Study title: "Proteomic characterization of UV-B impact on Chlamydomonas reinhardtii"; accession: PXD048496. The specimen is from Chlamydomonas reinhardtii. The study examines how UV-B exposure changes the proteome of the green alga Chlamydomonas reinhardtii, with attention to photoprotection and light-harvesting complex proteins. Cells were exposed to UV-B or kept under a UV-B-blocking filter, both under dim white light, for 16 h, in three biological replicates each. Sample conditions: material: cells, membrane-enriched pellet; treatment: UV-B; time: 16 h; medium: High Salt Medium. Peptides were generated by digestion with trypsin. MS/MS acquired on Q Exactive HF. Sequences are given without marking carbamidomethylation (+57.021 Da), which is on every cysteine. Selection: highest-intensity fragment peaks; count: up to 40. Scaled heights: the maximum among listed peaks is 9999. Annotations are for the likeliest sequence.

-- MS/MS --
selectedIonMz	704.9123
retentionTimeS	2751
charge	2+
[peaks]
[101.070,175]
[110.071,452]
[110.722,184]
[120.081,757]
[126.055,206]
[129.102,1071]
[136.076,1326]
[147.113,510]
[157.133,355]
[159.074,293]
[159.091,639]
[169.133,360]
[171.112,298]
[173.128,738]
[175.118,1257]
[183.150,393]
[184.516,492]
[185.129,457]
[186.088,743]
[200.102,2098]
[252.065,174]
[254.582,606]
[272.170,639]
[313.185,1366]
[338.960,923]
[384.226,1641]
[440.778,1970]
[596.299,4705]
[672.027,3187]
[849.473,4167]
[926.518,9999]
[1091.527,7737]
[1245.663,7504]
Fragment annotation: 147.113: y1 +K; 926.518: y9; 200.102: b2 +AQ; 313.185: b3 +L; 384.226: b4 +A; 129.102: y1-H2O; 1245.663: b13-NH3; 157.133: internal-LA-CO; 171.112: internal-AV; 185.129: internal-LA; 596.299: internal-PAAQLD; 101.070: imm(Q)
Best candidate: AQLAVPAAQLDLAK (0.90)
Error: +1.1 ppm
Share of listed intensity explained: 53%
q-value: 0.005
Protein match: Conserved oligomeric Golgi complex subunit 5 (CHLRE_17g721900v5, A0A2K3CQD5)
Protein positions: 157-170